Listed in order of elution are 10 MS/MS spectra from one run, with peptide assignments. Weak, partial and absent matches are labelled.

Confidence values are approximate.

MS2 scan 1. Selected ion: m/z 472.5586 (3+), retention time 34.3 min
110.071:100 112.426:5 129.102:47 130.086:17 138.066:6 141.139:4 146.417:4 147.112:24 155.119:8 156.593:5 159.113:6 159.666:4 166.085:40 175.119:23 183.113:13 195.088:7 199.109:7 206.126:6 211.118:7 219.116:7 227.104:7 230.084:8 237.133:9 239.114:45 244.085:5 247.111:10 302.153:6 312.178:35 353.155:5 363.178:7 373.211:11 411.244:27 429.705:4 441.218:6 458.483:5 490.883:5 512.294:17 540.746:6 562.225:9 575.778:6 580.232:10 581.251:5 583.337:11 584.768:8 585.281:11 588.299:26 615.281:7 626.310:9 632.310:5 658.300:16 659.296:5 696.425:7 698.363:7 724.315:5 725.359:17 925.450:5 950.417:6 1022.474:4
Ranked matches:
1) VM[Oxidation]ENSLHGGTPEK picked at isotope +1	0.98
Elemental formula: C58H95N17O22S
Explained intensity: 43%
Bonds covered: 6 of 12
Order not fixed by the main ion series: E3-L6, G8-T10, P11-E12
Annotated peaks:
- y1 +K, 147.112
- y3 +PE, 373.211
- y6 +GGT, 588.299
- y7 +H, 725.359
- y7²⁺, 363.178
- y12²⁺, 658.300
- b2 +VM[Oxidation], 247.111
- y1-H2O, 129.102
- y1-NH3, 130.086
- y11-H2O²⁺, 575.778
- b2-CH4SO, 183.113
- b6-CH4SO, 626.310
- a2, 219.116
- HGGT internal, 353.155
- imm. H, 110.071

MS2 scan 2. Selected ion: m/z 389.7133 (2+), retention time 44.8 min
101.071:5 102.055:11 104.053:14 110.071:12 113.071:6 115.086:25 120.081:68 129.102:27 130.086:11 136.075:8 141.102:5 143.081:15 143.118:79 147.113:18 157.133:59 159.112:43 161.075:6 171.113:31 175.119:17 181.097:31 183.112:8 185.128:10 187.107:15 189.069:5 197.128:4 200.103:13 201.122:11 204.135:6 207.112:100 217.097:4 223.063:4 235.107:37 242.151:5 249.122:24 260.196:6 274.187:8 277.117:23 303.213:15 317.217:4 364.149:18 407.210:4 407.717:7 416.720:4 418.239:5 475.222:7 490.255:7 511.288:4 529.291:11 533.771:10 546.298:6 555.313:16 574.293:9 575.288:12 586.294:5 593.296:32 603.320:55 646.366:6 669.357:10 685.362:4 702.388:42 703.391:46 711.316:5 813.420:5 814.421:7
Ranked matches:
1) AIEM[Oxidation]LGK picked at isotope +1	0.55
Annotated peaks:
- y1 +K, 147.113
- y2 +G, 204.135
- y3 +L, 317.217
- y5 +EM[Oxidation], 593.296
- b2 +AI, 185.128
- b5 +EM[Oxidation]L, 574.293
- y1-H2O, 129.102
- y1-NH3, 130.086
- y2-NH3, 187.107
- y5-H2O, 575.288
- a2, 157.133
- a5, 546.298
- imm. E, 102.055
- imm. M, 104.053

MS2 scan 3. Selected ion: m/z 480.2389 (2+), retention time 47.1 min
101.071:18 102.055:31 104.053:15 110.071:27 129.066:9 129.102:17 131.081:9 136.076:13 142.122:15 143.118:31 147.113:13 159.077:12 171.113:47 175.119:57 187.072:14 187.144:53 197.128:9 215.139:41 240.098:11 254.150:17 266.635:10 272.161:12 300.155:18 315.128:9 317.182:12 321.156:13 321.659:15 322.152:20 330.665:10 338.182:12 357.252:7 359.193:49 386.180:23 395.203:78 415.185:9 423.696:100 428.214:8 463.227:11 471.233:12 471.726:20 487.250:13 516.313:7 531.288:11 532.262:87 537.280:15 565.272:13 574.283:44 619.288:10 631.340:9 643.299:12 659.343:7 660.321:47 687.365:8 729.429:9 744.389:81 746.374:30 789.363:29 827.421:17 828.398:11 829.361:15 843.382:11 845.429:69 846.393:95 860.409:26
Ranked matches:
1) LGEQHGYR	0.99
Elemental formula: C41H62N14O13
Error: +1.2 ppm
Explained intensity: 52%
Bonds covered: 7 of 7
Peptide ends: one end was not made by the enzyme
Order not fixed by the main ion series: none
Annotated peaks:
- y1 +R, 175.119
- y2 +Y, 338.182
- y3 +G, 395.203
- y4 +H, 532.262
- y4²⁺, 266.635
- y5 +Q, 660.321
- y5²⁺, 330.665
- y6 +E, 789.363
- y7²⁺ +G, 423.696
- b2 +LG, 171.113
- b3 +E, 300.155
- b4 +Q, 428.214
- b5 +H, 565.272
- y2-NH3, 321.156
- y5-NH3, 643.299
- y5-NH3²⁺, 322.152
- y6-H2O²⁺, 386.180
- y7-NH3, 829.361
- y7-NH3²⁺, 415.185
- a2, 143.118
- a3, 272.161
- a5, 537.280
- prec-H2O²⁺, 471.233
- prec-NH3²⁺, 471.726
- GE-CO internal, 159.077
- GE internal, 187.072
- GEQ internal, 315.128
- imm. Q, 101.071
- imm. E, 102.055
- imm. H, 110.071
- imm. Y, 136.076

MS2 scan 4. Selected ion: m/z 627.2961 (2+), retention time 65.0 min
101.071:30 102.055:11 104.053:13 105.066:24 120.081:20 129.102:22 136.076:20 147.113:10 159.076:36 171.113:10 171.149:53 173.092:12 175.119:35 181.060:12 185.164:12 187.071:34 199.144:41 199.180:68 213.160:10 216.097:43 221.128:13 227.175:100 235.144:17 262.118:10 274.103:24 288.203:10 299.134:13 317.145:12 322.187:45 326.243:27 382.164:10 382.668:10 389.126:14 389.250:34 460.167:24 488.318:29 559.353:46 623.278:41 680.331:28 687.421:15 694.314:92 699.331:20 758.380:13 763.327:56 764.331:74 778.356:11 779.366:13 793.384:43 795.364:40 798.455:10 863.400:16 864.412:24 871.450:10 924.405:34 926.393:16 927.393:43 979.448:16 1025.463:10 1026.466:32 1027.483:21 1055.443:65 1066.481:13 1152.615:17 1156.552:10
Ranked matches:
1) VVMEN[Deamidated]GTAEFR	0.99
Elemental formula: C53H84N14O19S
Error: +1.5 ppm
Explained intensity: 24%
Bonds covered: 6 of 10
Order not fixed by the main ion series: G6-E9
Annotated peaks:
- y1 +R, 175.119
- y2 +F, 322.187
- y6, 680.331
- y7 +N[Deamidated], 795.364
- y8 +E, 924.405
- y9 +M, 1055.443
- b2 +VV, 199.144
- a2, 171.149
- N[Deamidated]GT internal, 274.103
- imm. E, 102.055
- imm. M, 104.053
- imm. F, 120.081

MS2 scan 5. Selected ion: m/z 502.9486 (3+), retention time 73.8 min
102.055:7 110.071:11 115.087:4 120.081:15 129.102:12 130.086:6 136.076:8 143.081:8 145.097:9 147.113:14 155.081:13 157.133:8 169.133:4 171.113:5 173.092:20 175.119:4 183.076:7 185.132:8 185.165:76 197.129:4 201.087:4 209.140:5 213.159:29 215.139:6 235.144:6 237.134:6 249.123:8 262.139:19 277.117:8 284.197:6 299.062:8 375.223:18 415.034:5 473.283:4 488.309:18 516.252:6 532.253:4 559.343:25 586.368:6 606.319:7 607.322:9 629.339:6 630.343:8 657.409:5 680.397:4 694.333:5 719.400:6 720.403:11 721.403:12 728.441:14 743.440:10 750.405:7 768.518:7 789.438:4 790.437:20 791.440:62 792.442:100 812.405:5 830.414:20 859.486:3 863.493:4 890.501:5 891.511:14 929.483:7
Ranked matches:
1) EAPVHLSNVAIIDK picked at isotope +1	0.99
Elemental formula: C67H112N18O21
Explained intensity: 28%
Bonds covered: 7 of 13
Order not fixed by the main ion series: E1-A2, P3-L6, S7-V9
Annotated peaks:
- y1 +K, 147.113
- y2 +D, 262.139
- y3 +I, 375.223
- y4 +I, 488.309
- y5 +A, 559.343
- y8 +SNV, 859.486
- b2 +EA, 201.087
- y1-H2O, 129.102
- y1-NH3, 130.086
- b2-H2O, 183.076
- b5-H2O, 516.252
- b6-H2O, 629.339
- b8-H2O, 830.414
- b9-H2O, 929.483
- a1, 102.055
- a2, 173.092
- VAI internal, 284.197
- imm. H, 110.071
- b6-H2O iso1, 630.343

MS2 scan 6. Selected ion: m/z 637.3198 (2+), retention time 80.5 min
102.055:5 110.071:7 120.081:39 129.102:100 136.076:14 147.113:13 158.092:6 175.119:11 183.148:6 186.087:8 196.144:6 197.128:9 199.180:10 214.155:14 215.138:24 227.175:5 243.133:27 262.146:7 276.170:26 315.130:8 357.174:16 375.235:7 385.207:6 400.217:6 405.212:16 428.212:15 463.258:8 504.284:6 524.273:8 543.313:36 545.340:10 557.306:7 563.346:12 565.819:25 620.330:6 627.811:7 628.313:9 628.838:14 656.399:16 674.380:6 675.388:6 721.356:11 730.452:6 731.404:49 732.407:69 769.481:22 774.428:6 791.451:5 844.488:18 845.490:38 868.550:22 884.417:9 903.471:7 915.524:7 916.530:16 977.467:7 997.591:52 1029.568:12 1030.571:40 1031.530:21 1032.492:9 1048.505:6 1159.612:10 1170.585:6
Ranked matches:
1) QIFYC[Carbamidomethyl]LTEAK picked at isotope +1	0.40
2) DENAELIINDK	0.05
Annotated peaks for the leading candidate:
- y1 +K, 147.113
- y6, 721.356
- y7 +Y, 884.417
- y1-H2O, 129.102
- y5-H2O, 543.313
- a2, 214.155
- prec-H2O²⁺, 627.811
- prec-NH3²⁺, 628.313
- imm. E, 102.055
- imm. F, 120.081
- imm. Y, 136.076

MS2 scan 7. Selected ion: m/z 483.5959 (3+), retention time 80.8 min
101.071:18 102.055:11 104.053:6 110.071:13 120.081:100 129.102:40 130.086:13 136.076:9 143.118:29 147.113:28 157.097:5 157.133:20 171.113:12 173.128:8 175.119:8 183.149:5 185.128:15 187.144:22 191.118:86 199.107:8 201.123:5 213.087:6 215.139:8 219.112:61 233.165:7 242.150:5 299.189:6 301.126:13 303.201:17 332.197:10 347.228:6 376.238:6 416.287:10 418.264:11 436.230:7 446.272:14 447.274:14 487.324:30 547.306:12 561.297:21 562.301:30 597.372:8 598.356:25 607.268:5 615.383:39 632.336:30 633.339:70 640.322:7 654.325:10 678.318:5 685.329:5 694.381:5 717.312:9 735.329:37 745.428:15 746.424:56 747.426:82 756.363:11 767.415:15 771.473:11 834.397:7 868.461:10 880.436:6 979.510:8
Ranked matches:
1) N[Deamidated]DKFTAGVQALGVK	0.95
Elemental formula: C64H105N17O21
Error: -0.8 ppm
Explained intensity: 32%
Bonds covered: 8 of 13
Order not fixed by the main ion series: N1-T5, G12-V13
Annotated peaks:
- y1 +K, 147.113
- y3 +GV, 303.201
- y4 +L, 416.287
- y5 +A, 487.324
- y6 +Q, 615.383
- y8 +GV, 771.473
- b5, 607.268
- b6 +A, 678.318
- b7 +G, 735.329
- b8 +V, 834.397
- y1-H2O, 129.102
- y1-NH3, 130.086
- y6-NH3, 598.356
- b7-H2O, 717.312
- ALG internal, 242.150
- imm. Q, 101.071
- imm. F, 120.081

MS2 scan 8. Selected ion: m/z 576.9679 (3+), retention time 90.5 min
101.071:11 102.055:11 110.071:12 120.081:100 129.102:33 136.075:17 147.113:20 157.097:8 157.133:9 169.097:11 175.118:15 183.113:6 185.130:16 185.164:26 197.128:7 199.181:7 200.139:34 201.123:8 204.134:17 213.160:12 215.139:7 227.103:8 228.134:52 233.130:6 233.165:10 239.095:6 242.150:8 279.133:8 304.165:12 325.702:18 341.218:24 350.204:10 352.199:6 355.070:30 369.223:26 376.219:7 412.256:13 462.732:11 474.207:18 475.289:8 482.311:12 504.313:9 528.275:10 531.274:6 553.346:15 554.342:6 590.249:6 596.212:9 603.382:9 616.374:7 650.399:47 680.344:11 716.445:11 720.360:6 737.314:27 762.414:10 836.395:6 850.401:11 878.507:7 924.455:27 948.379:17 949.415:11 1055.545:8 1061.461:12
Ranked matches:
1) QGLAPDHMDIPALPPR picked at isotope +1	0.85
Elemental formula: C76H122N22O22S
Explained intensity: 27%
Bonds covered: 6 of 15
Order not fixed by the main ion series: Q1-M8, D9-I10
Annotated peaks:
- y1 +R, 175.118
- y3 +PP, 369.223
- y4 +L, 482.311
- y5 +A, 553.346
- y6 +P, 650.399
- y6²⁺, 325.702
- y8 +DI, 878.507
- b8, 850.401
- b13²⁺, 680.344
- b4-H2O, 352.199
- b9-NH3, 948.379
- b9-H2O²⁺, 474.207
- b10-NH3, 1061.461
- b14-NH3²⁺, 720.360
- a1, 101.071
- GLA internal, 242.150
- PDHMD internal, 596.212
- imm. H, 110.071

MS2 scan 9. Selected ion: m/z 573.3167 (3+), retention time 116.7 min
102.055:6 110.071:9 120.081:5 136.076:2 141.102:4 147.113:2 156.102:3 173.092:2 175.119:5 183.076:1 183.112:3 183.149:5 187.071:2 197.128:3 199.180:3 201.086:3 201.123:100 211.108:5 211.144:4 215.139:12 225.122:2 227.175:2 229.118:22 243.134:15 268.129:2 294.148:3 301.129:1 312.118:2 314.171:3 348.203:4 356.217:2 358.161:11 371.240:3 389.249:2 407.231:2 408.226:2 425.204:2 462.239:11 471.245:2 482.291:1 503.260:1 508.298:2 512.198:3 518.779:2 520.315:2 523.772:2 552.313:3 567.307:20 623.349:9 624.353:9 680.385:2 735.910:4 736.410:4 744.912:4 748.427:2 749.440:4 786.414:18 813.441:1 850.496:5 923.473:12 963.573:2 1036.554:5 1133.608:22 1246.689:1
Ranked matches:
1) DIEILPLHYAYTLR picked at isotope +1	0.99
Elemental formula: C81H125N19O22
Explained intensity: 84%
Bonds covered: 11 of 13
Order not fixed by the main ion series: D1-I2, T12-L13
Annotated peaks:
- y1 +R, 175.119
- y3 +TL, 389.249
- y4 +Y, 552.313
- y5 +A, 623.349
- y6 +Y, 786.414
- y7 +H, 923.473
- y7²⁺, 462.239
- y8 +L, 1036.554
- y8²⁺, 518.779
- y9 +P, 1133.608
- y9²⁺, 567.307
- y10 +L, 1246.689
- y11²⁺ +I, 680.385
- y12²⁺ +E, 744.912
- b2 +DI, 229.118
- b3 +E, 358.161
- b4 +I, 471.245
- y3-H2O, 371.240
- y12-H2O²⁺, 735.910
- b2-H2O, 211.108
- a2, 201.123
- LP-CO internal, 183.149
- TL-H2O internal, 197.128
- IL-CO internal, 199.180
- LP internal, 211.144
- TL internal, 215.139
- IE-H2O internal, 225.122
- IL internal, 227.175
- IE internal, 243.134
- HY internal, 301.129
- PLH internal, 348.203
- IEI internal, 356.217
- imm. E, 102.055
- imm. H, 110.071
- imm. Y, 136.076
- y5 iso1, 624.353
- y12-H2O²⁺ iso1, 736.410

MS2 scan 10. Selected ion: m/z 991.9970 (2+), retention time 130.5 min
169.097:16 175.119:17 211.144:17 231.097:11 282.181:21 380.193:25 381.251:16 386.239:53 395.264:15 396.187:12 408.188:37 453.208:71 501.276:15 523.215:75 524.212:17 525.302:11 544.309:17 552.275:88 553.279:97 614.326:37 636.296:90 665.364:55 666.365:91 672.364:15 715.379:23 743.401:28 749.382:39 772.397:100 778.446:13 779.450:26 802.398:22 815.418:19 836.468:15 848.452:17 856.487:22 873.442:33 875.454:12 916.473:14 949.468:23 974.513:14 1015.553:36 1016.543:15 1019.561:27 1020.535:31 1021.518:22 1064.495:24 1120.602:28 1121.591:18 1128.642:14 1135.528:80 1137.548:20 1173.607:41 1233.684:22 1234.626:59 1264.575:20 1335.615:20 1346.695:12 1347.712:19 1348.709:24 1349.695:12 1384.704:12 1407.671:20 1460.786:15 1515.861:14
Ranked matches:
1) GD[Dehydrated]GPVDLLVADFSTPENVR	0.45
2) GDGPVD[Dehydrated]LLVADFSTPENVR	0.40
Annotated peaks for the leading candidate:
- y1 +R, 175.119
- y5, 614.326
- y6 +T, 715.379
- y7 +S, 802.398
- y8 +F, 949.468
- y9 +D, 1064.495
- y10 +A, 1135.528
- y11 +V, 1234.626
- y12 +L, 1347.712
- y13 +L, 1460.786
- b5, 408.188
- b6 +D, 523.215
- b7 +L, 636.296
- b8 +L, 749.382
- b9 +V, 848.452
- a5, 380.193
- y12 iso1, 1348.709

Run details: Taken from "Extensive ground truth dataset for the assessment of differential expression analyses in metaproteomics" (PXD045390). Protein digestion was performed with trypsin. Acquisition: HCD on Orbitrap Exploris 480.